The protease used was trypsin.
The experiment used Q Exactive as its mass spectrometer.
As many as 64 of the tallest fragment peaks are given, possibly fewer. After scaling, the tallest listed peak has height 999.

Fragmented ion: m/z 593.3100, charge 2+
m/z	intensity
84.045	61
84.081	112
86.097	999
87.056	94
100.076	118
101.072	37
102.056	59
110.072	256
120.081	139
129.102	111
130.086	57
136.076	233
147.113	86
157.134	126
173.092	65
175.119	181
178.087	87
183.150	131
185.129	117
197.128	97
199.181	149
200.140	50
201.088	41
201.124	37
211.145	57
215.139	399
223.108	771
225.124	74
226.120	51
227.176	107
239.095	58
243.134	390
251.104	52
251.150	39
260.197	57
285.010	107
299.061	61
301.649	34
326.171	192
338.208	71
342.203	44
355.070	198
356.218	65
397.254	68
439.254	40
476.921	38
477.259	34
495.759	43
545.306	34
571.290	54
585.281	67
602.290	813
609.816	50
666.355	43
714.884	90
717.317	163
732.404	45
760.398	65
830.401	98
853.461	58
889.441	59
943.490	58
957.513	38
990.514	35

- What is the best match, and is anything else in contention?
  ELLLDPSQDR
Confidence in the match: 99%
Competing matches: none

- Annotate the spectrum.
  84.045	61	Imm-E-H2O
84.081	112	unknown
86.097	999	Imm-L/I
87.056	94	unknown
100.076	118	unknown
101.072	37	Imm-Q
102.056	59	a1+
110.072	256	unknown
120.081	139	unknown
129.102	111	unknown
130.086	57	unknown
136.076	233	unknown
147.113	86	unknown
157.134	126	unknown
173.092	65	unknown
175.119	181	y1+
178.087	87	unknown
183.150	131	unknown
185.129	117	unknown
197.128	97	unknown
199.181	149	int. LL-CO
200.140	50	unknown
201.088	41	unknown
201.124	37	unknown
211.145	57	unknown
215.139	399	a2+
223.108	771	unknown
225.124	74	b2-H2O+
226.120	51	unknown
227.176	107	int. LL
239.095	58	unknown
243.134	390	b2+
251.104	52	unknown
251.150	39	unknown
260.197	57	unknown
285.010	107	unknown
299.061	61	unknown
301.649	34	y5++
326.171	192	int. LDP
338.208	71	b3-H2O+
342.203	44	int. LLD
355.070	198	unknown
356.218	65	b3+
397.254	68	unknown
439.254	40	int. LLDP
476.921	38	unknown
477.259	34	unknown
495.759	43	unknown
545.306	34	unknown
571.290	54	unknown
585.281	67	unknown
602.290	813	y5+
609.816	50	unknown
666.355	43	unknown
714.884	90	unknown
717.317	163	y6+
732.404	45	unknown
760.398	65	unknown
830.401	98	y7+
853.461	58	unknown
889.441	59	unknown
943.490	58	y8+
957.513	38	unknown
990.514	35	unknown